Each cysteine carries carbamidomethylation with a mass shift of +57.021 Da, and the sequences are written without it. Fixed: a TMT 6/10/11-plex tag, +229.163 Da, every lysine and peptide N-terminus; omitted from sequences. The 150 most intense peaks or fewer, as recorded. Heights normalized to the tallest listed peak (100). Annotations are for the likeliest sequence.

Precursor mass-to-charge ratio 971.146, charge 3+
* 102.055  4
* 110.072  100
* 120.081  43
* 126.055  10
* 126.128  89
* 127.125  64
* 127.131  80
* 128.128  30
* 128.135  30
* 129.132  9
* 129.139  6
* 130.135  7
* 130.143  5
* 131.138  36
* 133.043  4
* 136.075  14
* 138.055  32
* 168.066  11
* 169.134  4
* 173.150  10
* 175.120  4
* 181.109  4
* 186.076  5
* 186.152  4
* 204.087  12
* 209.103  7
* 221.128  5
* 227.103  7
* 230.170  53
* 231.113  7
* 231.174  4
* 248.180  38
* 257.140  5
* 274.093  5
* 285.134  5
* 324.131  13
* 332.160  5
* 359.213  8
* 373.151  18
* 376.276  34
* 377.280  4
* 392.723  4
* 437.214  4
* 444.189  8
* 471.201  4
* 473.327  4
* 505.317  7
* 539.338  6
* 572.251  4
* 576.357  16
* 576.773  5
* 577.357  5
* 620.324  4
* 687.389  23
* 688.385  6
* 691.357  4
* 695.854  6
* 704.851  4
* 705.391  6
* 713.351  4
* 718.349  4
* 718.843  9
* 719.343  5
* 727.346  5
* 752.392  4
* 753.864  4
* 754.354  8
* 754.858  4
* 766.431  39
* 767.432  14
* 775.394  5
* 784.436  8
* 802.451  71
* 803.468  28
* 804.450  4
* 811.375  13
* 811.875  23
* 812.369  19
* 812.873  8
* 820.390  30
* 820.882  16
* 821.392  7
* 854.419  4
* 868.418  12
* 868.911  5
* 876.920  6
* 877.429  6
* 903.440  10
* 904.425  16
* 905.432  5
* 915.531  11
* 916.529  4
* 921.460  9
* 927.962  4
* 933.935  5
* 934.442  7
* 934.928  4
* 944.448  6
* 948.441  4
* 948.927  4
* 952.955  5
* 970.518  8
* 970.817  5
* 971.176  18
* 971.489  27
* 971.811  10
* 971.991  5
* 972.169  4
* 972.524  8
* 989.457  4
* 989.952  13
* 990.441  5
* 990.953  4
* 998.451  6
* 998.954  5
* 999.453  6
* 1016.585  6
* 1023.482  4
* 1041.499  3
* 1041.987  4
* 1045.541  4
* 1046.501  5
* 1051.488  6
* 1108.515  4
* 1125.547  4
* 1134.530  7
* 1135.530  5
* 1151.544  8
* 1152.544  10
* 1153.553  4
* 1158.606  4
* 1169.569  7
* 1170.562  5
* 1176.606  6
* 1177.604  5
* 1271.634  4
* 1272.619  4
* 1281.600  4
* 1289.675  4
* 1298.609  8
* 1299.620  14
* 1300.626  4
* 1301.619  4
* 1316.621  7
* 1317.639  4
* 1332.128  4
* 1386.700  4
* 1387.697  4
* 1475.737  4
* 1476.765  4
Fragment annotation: no ion series assigned
Proposed peptide: no confident match

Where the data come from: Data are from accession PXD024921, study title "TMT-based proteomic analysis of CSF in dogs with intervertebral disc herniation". Source organism: Canis lupus familiaris. Sample details: material: cerebrospinal fluid; multiplexed groups: intervertebral disc herniation and healthy control, with pooled internal standard. Protease for the digest: trypsin. Data acquired on Q Exactive Plus.